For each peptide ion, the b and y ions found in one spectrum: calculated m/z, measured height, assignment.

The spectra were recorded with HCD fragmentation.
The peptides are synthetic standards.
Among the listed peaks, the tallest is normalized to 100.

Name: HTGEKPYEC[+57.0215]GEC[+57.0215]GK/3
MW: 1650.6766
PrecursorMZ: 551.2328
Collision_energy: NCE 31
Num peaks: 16
147.113 14 y1+
204.134 12 y2+
239.114 46 b2+
325.666 14 b6++
364.165 15 y3+
407.198 16 b7++
425.178 13 b4+
471.719 14 b8++
550.213 47 y9++
553.273 14 b5+
614.260 18 y10++
707.292 50 y12++
710.260 39 y6+
757.816 100 y13++
839.302 27 y7+
1099.418 53 y9+

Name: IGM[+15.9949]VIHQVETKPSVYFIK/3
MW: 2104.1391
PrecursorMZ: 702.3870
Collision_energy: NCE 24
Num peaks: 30
147.113 26 y1+
171.113 8 b2+
260.197 11 y2+
318.148 20 b3+
417.217 16 b4+
427.245 19 y7++
491.292 9 y8++
530.301 10 b5+
541.816 19 y9++
562.792 8 b10++
570.329 5 y4+
626.840 20 b11++
655.871 7 y11++
667.360 16 b6+
675.366 11 b12++
719.901 8 y12++
788.430 55 y13++
795.418 8 b7+
844.972 37 y14++
849.948 7 b15++
853.482 100 y7+
894.487 35 b8+
894.506 35 y15++
923.482 16 b16++
968.024 8 y16++
980.024 9 b17++
996.535 40 y17++
1023.529 26 b9+
1082.625 6 y9+
1124.577 18 b10+

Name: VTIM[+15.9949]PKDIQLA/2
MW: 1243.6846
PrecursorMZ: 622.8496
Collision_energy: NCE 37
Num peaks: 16
201.123 100 b2+
203.139 99 y2+
314.207 28 b3+
331.198 4 y3+
343.699 9 b6++
401.212 7 b7++
457.754 6 b8++
461.243 67 b4+
558.296 2 b5+
573.315 11 y10++
686.391 13 b6+
687.404 11 y6+
784.456 60 y7+
801.417 64 b7+
914.502 60 b8+
1042.560 42 b9+

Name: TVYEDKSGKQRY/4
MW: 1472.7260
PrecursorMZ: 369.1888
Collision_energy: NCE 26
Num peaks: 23
182.081 1 y1+
201.123 9 b2+
233.624 1 y3++
289.500 1 y7+++
297.672 1 y4++
326.182 2 y5++
327.842 5 y8+++
338.182 2 y2+
364.187 1 b3+
369.698 10 y6++
370.856 5 y9+++
425.211 100 y10+++
433.746 15 y7++
458.233 12 y11+++
466.241 10 y3+
491.259 50 y8++
555.781 88 y9++
594.336 1 y4+
637.312 46 y10++
651.357 4 y5+
738.389 11 y6+
866.484 1 y7+
981.511 1 y8+

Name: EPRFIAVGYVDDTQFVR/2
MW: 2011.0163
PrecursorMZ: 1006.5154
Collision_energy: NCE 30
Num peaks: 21
175.119 3 y1+
274.187 1 y2+
383.204 1 b3+
549.314 1 y4+
643.356 1 b5+
650.362 10 y5+
732.362 1 b13++
765.389 6 y6+
880.416 1 y7+
893.468 4 y15++
941.994 100 y16++
979.484 1 y8+
1033.547 1 b9+
1142.548 1 y9+
1199.569 3 y10+
1247.642 3 b11+
1298.638 1 y11+
1362.669 4 b12+
1369.675 2 y12+
1482.759 1 y13+
1629.827 1 y14+

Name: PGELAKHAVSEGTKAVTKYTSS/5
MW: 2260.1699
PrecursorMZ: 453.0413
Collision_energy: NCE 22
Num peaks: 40
106.050 59 y1+
155.081 4 b2+
193.082 10 y2+
268.817 4 b8+++
284.124 8 b3+
294.130 2 y3+
301.840 30 b9+++
330.850 9 b10+++
343.671 2 y6++
367.203 15 b7++
373.865 13 b11+++
393.206 4 y7++
397.208 6 b4+
402.722 88 b8++
428.724 2 y8++
452.256 49 b9++
457.193 2 y4+
468.245 6 b5+
469.253 7 b14+++
492.772 7 y9++
492.932 12 b15+++
495.772 8 b10++
525.954 21 b16+++
543.295 4 y10++
559.637 9 b17+++
560.293 10 b11++
571.806 46 y11++
585.288 9 y5+
588.804 5 b12++
596.340 8 b6+
602.335 6 b18+++
622.330 6 y18+++
636.328 28 y12++
639.328 7 b13++
656.690 3 b19+++
679.844 100 y13++
686.336 17 y6+
703.375 4 b14++
785.404 3 y7+
856.441 3 y8+

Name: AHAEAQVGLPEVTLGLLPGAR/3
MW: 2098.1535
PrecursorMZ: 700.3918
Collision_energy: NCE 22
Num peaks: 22
382.688 9 b8++
400.230 59 y4+
513.314 34 y5+
552.278 8 b11++
601.812 14 b12++
611.861 63 y12++
626.398 20 y6+
652.336 31 b13++
683.420 100 y7+
707.347 7 b7+
708.878 12 b14++
737.388 36 b15++
764.369 17 b8+
793.930 32 b16++
796.504 18 y8+
850.473 15 b17++
877.453 59 b9+
897.552 19 y9+
996.620 4 y10+
1103.548 5 b11+
1202.616 5 b12+
1222.715 13 y12+

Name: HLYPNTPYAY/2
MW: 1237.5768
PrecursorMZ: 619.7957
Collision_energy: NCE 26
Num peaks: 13
182.081 61 y1+
251.150 16 b2+
253.118 44 y2+
363.682 23 b6++
412.208 14 b7++
414.214 35 b3+
493.740 14 b8++
513.234 38 y4+
625.309 14 b5+
726.357 100 b6+
825.378 7 y7+
986.473 73 b8+
1057.510 48 b9+

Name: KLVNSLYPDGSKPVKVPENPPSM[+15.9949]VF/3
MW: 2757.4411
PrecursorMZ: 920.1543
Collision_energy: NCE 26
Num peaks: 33
166.086 9 y1+
242.186 5 b2+
265.155 16 y2+
341.255 11 b3+
412.190 8 y3+
455.298 4 b4+
542.330 5 b5+
596.275 12 y5+
655.414 15 b6+
693.328 100 y6+
728.879 5 y13++
749.917 4 b14++
792.926 4 y14++
807.371 8 y7+
813.964 11 b15++
818.477 48 b7+
863.499 44 b16++
864.953 11 y16++
970.993 12 y18++
976.546 10 b18++
1030.557 23 b9+
1033.568 77 b19++
1082.094 11 b20++
1087.578 5 b10+
1130.620 5 b21++
1152.583 4 y21++
1174.136 7 b22++
1174.610 16 b11+
1209.604 6 y22++
1247.654 7 b23++
1259.138 6 y23++
1302.705 5 b12+
1456.750 4 y13+

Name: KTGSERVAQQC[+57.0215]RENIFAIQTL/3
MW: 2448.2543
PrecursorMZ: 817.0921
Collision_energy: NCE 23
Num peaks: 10
132.102 10 y1+
230.150 2 b2+
233.150 47 y2+
361.208 19 y3+
879.439 12 b15++
952.973 20 b16++
988.492 65 b17++
1045.034 100 b18++
1109.063 70 b19++
1161.087 12 y20++

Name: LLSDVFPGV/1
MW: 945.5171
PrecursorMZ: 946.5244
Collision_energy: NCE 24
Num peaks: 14
175.108 1 y2+
227.175 1 b2+
272.160 27 y3+
314.207 1 b3+
419.229 45 y4+
429.234 5 b4+
518.297 1 y5+
528.303 20 b5+
633.324 1 y6+
675.371 100 b6+
720.356 3 y7+
772.424 5 b7+
829.445 4 b8+
833.440 1 y8+